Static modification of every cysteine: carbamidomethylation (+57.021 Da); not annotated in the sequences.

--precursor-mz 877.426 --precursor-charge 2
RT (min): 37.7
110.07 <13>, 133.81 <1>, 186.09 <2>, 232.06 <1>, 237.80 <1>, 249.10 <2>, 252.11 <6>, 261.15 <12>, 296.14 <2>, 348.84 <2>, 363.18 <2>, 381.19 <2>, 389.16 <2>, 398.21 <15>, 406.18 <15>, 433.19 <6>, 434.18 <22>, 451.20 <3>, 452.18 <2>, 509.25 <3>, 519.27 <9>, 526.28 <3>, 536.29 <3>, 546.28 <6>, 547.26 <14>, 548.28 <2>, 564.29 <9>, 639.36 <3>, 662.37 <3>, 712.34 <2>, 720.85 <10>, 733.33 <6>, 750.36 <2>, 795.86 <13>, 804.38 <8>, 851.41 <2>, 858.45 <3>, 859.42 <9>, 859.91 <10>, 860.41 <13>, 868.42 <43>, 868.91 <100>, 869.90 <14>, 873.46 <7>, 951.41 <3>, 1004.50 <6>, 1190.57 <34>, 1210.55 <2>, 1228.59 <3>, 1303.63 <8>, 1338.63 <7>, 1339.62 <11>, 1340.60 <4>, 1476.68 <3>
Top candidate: QGQHIGEMSFLQHNK (firm, 99%)
Modifications: none
Elemental formula: C75H116N24O23S
Taxon: Homo sapiens
Precursor neutral mass: 1752.837 Da
Order taken from the database: Q1-G2, G6-E7, S9-F10
Peak identities: immonium H 110.07 | b(2) 186.09 | internal HN 252.11 | y(2) 261.15 | b(3)-H2O 296.14 | y(3)-NH3 381.19 | y(3) 398.21 | b(4)-H2O 433.19 | b(4)-NH3 434.18 | b(4) 451.20 | y(4)-NH3 509.25 | y(4) 526.28 | a(5) 536.29 | b(5)-H2O 546.28 | b(5)-NH3 547.26 | b(5) 564.29 | y(5) 639.36 | y(12)-NH3^2 712.34 | y(12)^2 720.85 | b(7)-NH3 733.33 | b(7) 750.36 | b(14)-NH3^2 795.86 | b(14)^2 804.38 | precursor-H2O^2 868.42 | precursor-NH3^2 868.91 | y(7) 873.46 | b(9)-NH3 951.41 | y(8) 1004.50 | y(10) 1190.57 | b(11)-H2O 1210.55 | b(11) 1228.59 | y(11) 1303.63 | b(12)-H2O 1338.63 | b(12)-NH3 1339.62 | b(13)-NH3 1476.68

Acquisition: The sample analysed here came from Homo sapiens. Tandem mass spectra were obtained by HCD.